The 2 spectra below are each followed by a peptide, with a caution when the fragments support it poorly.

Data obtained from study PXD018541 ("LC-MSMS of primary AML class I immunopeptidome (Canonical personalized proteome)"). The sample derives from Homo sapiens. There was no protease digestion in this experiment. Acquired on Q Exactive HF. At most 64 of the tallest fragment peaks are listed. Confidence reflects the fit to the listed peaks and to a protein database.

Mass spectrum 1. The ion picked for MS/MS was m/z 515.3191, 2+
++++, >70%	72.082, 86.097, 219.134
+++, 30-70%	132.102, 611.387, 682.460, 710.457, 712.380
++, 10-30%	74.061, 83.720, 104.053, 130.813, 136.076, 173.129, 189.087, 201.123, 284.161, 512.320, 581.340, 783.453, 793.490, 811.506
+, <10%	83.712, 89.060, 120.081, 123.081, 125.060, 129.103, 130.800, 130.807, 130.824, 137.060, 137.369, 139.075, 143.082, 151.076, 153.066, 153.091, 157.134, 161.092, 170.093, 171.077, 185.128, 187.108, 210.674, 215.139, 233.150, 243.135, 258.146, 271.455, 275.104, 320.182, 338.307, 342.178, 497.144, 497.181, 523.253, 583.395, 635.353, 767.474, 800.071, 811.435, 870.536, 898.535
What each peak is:
* 72.082 = Imm-V
* 74.061 = Imm-T
* 86.097 = Imm-L/I
* 132.102 = y1
* 161.092 = internal TS-CO
* 171.077 = internal TS-H2O
* 189.087 = internal TS
* 201.123 = y2-H2O
* 215.139 = internal LE-CO
* 219.134 = y2
* 243.135 = internal LE
* 320.182 = y3
* 512.320 = b4
* 583.395 = a5
* 611.387 = b5
* 682.460 = a6
* 710.457 = b6
* 793.490 = b7-H2O
* 811.506 = b7
* 870.536 = a8
* 898.535 = b8
Potential peptides: {"RLLEVVTSI": 0.90}

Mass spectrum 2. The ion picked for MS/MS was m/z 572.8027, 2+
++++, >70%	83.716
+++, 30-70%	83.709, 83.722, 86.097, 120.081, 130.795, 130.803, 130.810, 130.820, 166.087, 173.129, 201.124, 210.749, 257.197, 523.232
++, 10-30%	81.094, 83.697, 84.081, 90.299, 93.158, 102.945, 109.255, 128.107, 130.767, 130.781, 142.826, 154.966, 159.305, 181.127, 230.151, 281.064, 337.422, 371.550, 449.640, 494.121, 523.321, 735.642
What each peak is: nothing assigned
Potential peptides: unknown